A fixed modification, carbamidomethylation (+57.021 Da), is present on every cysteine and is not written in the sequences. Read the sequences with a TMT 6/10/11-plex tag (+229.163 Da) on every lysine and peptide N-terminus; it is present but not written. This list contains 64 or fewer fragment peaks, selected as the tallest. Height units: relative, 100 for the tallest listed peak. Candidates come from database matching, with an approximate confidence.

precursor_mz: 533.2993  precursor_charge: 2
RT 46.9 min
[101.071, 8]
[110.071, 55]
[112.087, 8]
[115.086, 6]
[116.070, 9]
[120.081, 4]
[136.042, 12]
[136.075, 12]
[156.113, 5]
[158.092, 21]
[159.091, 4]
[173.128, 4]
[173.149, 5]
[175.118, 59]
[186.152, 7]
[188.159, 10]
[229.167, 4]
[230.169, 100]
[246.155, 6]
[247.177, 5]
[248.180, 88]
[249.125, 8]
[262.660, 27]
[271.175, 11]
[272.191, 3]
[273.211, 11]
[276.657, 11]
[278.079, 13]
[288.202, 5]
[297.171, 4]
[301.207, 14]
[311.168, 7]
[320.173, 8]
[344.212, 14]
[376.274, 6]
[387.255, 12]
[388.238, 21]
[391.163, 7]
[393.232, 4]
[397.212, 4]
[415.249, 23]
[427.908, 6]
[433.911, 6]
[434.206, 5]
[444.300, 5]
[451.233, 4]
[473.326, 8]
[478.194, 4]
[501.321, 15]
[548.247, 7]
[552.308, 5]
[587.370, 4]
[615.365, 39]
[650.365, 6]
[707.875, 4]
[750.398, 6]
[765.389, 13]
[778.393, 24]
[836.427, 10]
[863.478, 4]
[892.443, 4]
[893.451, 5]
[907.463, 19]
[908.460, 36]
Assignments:
175.118: y1
288.202: y2
451.233: y3
765.389: y6
301.207: b1
388.238: b2
501.321: b3
615.365: b4
778.393: b5
158.092: y1-NH3
271.175: y2-NH3
434.206: y3-NH3
548.247: y4-NH3
273.211: a1
473.326: a3
587.370: a4
750.398: a5
391.163: int INM(diox)
478.194: int SINM(diox)
112.087: R-NH3 immonium
230.169: tag ion
Possible identities:
1. ASINM(diox)LR: very likely, 90%
PTMs: dioxidation on M5
Monoisotopic mass: 1064.5851 Da
Share of listed intensity explained: 44%
Bond coverage: 6 of 6
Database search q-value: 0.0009

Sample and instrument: Sample from Mus musculus. Conditions of this sample: material: CD4+ T cell blasts; extract: streptavidin affinity purification; mixed: p110δ-AviTag vs control pull-down, unstimulated vs TCR-stimulated. For digestion, trypsin was used. The fragmentation method was HCD, and the measurements were made on Q Exactive Plus.